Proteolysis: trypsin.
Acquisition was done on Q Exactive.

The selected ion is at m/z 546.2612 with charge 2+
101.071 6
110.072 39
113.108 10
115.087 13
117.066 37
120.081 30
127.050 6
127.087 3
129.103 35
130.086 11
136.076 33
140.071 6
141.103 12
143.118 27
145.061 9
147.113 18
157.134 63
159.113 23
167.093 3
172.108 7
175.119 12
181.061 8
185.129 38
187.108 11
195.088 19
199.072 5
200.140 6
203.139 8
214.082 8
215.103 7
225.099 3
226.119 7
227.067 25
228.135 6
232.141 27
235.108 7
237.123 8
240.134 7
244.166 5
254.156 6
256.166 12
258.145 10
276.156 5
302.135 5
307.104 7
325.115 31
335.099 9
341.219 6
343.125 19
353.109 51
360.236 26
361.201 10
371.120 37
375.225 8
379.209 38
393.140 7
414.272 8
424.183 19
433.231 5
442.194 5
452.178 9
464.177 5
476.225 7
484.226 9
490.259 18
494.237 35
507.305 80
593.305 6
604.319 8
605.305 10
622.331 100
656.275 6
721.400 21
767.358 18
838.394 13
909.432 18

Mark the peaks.
ion	m/z
Imm-Q	101.071
Imm-F	120.081
y1-H2O+	129.103
y1-NH3+	130.086
y1+	147.113
a2+	199.072
b2+	227.067
int. SVD	302.135
a4+	343.125
b4-H2O+	353.109
y3+	360.236
y6++	361.201
b4+	371.120
y8++	433.231
b5-H2O+	452.178
int. DFGR	476.225
y4+	507.305
y5-H2O+	604.319
y5-NH3+	605.305
y5+	622.331
y6+	721.400

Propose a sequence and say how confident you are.
(-17.03)-QDGSVDFGRK
Probability correct: 99%
Next best: none found

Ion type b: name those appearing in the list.
b2 and b4.

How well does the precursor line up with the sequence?
Since the calculated m/z is 546.2594, the error works out to +3.2 ppm.